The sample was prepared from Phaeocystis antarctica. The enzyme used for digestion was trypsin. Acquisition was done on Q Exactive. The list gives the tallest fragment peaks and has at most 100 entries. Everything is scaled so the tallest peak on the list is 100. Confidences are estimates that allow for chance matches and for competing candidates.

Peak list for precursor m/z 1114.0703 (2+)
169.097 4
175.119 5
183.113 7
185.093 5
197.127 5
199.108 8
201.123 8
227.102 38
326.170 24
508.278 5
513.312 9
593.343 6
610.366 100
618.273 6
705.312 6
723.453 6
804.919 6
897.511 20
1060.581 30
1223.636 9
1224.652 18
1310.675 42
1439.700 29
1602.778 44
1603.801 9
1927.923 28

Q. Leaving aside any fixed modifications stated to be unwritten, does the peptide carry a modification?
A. Nope.

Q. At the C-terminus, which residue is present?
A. Arginine (R).

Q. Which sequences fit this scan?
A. VTVPEVYESYYSSLPPLQR
Confidence: 99%

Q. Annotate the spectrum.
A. 175.119 -> y1, 513.312 -> y4, 610.366 -> y5, 723.453 -> y6, 897.511 -> y8, 1060.581 -> y9, 1223.636 -> y10, 1310.675 -> y11, 1439.700 -> y12, 1602.778 -> y13, 1927.923 -> y16, 201.123 -> b2, 593.343 -> y5-NH3, 183.113 -> b2-H2O, 508.278 -> b5-H2O, 197.127 -> int. VP, 199.108 -> int. PE-CO, 227.102 -> int. PE, 326.170 -> int. VPE, 618.273 -> int. PEVYE, 705.312 -> int. PEVYES

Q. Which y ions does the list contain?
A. y1, y4, y5, y6, y8, y9, y10, y11, y12, y13 and y16.